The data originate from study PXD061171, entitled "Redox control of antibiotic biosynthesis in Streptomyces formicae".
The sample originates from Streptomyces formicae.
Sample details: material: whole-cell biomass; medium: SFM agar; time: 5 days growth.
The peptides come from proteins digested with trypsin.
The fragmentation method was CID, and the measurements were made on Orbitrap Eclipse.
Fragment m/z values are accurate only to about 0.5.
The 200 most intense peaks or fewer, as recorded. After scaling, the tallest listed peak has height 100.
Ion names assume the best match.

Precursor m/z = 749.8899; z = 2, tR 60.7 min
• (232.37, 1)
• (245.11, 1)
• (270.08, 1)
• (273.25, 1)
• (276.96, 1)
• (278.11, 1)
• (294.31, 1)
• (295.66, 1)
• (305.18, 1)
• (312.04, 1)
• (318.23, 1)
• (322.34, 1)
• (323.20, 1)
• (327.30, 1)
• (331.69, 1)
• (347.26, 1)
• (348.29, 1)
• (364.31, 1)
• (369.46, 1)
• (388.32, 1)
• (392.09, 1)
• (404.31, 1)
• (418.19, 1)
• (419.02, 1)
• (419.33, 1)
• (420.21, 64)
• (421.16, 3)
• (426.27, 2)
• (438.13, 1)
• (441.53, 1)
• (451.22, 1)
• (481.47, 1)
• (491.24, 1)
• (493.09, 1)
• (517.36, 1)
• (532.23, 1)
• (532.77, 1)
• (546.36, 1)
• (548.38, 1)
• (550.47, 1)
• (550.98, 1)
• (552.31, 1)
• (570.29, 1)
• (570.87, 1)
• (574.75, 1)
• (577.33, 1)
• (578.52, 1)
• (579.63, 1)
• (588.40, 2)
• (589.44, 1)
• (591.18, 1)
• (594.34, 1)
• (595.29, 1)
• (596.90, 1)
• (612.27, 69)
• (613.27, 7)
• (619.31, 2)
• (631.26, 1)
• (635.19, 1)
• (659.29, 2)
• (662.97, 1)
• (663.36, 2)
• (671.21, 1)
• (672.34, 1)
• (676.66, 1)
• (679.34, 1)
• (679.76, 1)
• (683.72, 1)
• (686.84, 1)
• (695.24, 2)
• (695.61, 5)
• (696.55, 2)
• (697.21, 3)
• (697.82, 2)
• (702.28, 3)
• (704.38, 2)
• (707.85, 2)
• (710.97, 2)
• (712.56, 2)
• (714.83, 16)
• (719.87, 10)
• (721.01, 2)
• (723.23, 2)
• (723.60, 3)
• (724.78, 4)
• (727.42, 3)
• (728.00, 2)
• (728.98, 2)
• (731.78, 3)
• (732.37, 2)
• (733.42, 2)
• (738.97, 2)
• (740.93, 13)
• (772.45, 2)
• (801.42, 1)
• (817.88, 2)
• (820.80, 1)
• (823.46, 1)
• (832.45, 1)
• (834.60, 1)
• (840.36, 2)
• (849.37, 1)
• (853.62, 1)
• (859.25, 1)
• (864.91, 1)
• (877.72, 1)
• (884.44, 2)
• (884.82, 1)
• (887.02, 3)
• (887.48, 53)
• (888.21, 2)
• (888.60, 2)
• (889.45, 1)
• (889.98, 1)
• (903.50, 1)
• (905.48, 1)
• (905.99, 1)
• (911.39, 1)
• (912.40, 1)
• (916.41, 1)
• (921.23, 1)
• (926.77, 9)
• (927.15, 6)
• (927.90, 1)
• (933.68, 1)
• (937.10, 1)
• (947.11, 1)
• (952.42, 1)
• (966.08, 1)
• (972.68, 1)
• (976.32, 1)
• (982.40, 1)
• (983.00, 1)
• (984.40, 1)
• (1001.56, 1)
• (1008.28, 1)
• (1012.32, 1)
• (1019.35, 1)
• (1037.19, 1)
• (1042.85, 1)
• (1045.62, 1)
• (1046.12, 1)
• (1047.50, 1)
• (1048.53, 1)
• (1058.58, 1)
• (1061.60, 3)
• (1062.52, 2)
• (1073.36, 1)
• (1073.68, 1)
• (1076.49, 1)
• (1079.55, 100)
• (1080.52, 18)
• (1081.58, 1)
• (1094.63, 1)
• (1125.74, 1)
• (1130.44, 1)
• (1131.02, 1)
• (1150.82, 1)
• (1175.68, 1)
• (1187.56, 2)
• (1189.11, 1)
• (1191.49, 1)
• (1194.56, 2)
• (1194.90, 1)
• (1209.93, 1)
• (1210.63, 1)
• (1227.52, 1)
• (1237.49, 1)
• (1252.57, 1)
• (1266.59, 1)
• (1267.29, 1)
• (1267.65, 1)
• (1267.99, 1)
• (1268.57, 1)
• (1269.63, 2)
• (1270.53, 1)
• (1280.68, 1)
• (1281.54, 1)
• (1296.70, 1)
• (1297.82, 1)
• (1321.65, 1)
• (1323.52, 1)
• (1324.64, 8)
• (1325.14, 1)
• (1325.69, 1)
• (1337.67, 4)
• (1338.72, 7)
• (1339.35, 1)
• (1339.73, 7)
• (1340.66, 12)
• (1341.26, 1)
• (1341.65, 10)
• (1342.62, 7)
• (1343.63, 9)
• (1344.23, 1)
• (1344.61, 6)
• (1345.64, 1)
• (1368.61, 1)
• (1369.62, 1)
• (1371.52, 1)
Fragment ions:
y10	1079.55
y5	612.27
b1	420.21
b6	887.48
y10 iso1	1080.52
p-H2O++	740.93
b10	1324.64
y5 iso1	613.27
y6	727.42
b1 iso1	421.16
y10-H2O	1061.60
y7	840.36
b9	1187.56
Interpretation: (tmtpro)-DPAALDWGGHR
Posterior probability: 0.99
Theoretical neutral mass: 1497.7649 Da
Precursor mass error: +0.2 ppm
Bond coverage: 6 of 10
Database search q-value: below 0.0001
Protein's organism: Streptomyces formicae
Observed mass: 1497.765 Da
Residues the ladder does not order: P2-A4, W7-G9